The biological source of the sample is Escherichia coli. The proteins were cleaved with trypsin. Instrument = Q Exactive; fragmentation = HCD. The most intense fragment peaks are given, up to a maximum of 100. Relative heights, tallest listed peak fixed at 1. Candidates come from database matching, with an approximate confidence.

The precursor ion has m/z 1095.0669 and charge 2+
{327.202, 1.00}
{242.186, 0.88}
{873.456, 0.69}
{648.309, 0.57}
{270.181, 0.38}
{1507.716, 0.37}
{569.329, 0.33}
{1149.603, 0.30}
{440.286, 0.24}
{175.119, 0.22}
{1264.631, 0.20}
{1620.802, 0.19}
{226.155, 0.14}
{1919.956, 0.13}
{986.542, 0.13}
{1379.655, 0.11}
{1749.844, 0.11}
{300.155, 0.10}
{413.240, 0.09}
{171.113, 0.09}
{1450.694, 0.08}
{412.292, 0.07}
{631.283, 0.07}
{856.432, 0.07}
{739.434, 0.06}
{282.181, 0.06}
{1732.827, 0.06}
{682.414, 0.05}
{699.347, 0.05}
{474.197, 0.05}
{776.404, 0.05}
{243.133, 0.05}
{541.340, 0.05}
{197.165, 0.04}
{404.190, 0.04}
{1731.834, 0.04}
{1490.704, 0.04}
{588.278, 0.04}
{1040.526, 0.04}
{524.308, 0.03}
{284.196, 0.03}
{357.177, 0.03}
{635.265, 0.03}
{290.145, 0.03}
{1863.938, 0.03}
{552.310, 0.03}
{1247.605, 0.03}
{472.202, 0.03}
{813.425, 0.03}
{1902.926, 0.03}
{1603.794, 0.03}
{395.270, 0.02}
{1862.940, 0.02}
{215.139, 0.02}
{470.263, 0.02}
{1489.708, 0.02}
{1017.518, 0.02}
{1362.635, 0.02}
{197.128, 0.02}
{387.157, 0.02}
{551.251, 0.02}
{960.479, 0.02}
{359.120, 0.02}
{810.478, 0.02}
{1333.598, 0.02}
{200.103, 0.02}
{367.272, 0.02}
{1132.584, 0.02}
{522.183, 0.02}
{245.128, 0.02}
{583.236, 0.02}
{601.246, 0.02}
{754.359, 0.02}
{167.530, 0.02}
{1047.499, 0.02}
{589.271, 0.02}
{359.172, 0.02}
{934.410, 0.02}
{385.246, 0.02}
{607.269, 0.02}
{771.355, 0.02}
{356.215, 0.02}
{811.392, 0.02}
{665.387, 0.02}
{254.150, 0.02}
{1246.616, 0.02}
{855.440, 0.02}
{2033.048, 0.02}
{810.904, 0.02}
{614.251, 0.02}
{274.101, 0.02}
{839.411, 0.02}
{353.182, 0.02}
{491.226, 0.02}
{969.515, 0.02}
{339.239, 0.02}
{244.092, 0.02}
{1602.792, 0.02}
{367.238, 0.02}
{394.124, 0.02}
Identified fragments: 327.202 (b3), 242.186 (a2), 873.456 (y7), 648.309 (y5), 270.181 (b2), 1507.716 (y13), 569.329 (b5), 1149.603 (y9), 440.286 (b4), 175.119 (y1), 1264.631 (y10), 1620.802 (y14), 226.155 (internal-PK), 1919.956 (y17), 986.542 (y8), 1379.655 (y11), 1749.844 (y15), 300.155 (internal-GLE), 413.240 (internal-LGLE), 171.113 (internal-LG), 1450.694 (y12), 412.292 (a4), 631.283 (y5-NH3), 856.432 (y7-NH3), 739.434 (b7), 1732.827 (y15-NH3), 682.414 (b6), 699.347 (internal-PKPFND), 474.197 (internal-PFND), 776.404 (y6), 243.133 (internal-LE), 404.190 (y3), 1731.834 (y15-H2O), 1490.704 (y13-H2O isotope), 1040.526 (b10), 284.196 (internal-LGL), 357.177 (internal-LGAD), 290.145 (y2), 1863.938 (y16 isotope), 1247.605 (y10-NH3), 1902.926 (y17-NH3), 1603.794 (y14-H2O isotope), 1862.940 (y16), 215.139 (internal-LE-CO), 1489.708 (y13-H2O), 1362.635 (y11-NH3), 551.251 (y4), 960.479 (y17 2+), 359.120 (internal-GADD), 810.478 (b8), 1132.584 (y9-NH3), 245.128 (internal-PF), 754.359 (y13 2+), 359.172 (internal-PFN), 356.215 (internal-LEL), 1246.616 (y10-H2O), 855.440 (y7-H2O), 2033.048 (y18), 810.904 (y14 2+), 969.515 (y8-NH3), 339.239 (internal-LPK), 244.092 (internal-GAD), 1602.792 (y14-H2O), 394.124 (internal-DDY)
Best candidate: (cam)-VLGLELGADDYLPKPFNDR - fairly high
Mods: carbamidomethylation on the N-terminus
Chemical formula: C99H153N25O31
Calculated mass: 2188.1164 Da
Precursor error: +1.3 ppm
Intensity explained: 90%
Cleavages seen: 18 of 18
Protein match: Transcriptional regulatory protein CpxR (cpxR, P0AE89)
Observed mass: 2188.119 Da